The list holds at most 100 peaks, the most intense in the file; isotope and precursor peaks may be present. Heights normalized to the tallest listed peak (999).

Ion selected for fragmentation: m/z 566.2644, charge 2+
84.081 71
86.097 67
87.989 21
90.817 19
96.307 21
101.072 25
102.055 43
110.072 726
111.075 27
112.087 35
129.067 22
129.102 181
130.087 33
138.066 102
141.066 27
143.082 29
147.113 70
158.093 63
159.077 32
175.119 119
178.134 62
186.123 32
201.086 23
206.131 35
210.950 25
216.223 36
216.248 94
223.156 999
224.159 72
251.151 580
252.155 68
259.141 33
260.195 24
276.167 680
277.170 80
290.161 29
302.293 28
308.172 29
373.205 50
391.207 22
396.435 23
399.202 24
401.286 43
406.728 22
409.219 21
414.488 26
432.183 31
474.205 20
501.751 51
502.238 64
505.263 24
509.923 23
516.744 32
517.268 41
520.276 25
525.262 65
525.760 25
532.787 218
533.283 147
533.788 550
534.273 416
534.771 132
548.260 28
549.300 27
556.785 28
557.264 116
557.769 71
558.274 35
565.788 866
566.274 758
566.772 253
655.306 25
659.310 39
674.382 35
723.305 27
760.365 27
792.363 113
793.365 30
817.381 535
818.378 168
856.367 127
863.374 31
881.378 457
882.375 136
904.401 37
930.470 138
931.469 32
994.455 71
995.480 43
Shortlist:
1. HIGTGGM[Oxidation]ADTR, probability 0.99
Molecular formula: C44H74N16O17S | Calculated mass: 1130.5139 Da | Bond coverage: 6 of 10 | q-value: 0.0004 | Neutral mass: 1130.514 Da | Order not fixed by the main ion series: G5-D9
Peak identities:
imm(L/I)	86.10
imm(H)	110.07
imm(H) 13C	111.08
imm(R-NH3)	112.09
internal GT-H2O	141.07
y1-NH3	158.09
internal GT	159.08
y1	175.12
a2	223.16
a2 13C	224.16
b2	251.15
b2 13C	252.16
y2-NH3	259.14
y2	276.17
y2 13C	277.17
b3-H2O	290.16
b3	308.17
b4-H2O	391.21
b4	409.22
y9-H2O 2+	432.18
p-H2O 2+	557.26
p-H2O 2+ 13C	557.77
p-H2O 2+ 13C2	558.27
y7-CH4SO	659.31
y7	723.31
y8-CH4SO	760.37
b9-CH4SO	792.36
b9-CH4SO 13C	793.37
y9-CH4SO	817.38
y9-CH4SO 13C	818.38
b9	856.37
y9-H2O	863.37
y9	881.38
y9 13C	882.38
y10-CH4SO	930.47
y10-CH4SO 13C	931.47
y10	994.46

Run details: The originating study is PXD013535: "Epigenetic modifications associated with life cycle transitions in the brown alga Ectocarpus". Source organism: Ectocarpus siliculosus. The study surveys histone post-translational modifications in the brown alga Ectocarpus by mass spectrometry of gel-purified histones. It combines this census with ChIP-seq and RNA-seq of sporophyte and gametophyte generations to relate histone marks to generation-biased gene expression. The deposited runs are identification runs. Sample details: strain: Ec32; material: histones from isolated nuclei; extract: acid-extracted histones, SDS-PAGE gel band, protease digest. Proteins were cut into peptides with trypsin. Instrument = Q Exactive HF-X; fragmentation = HCD.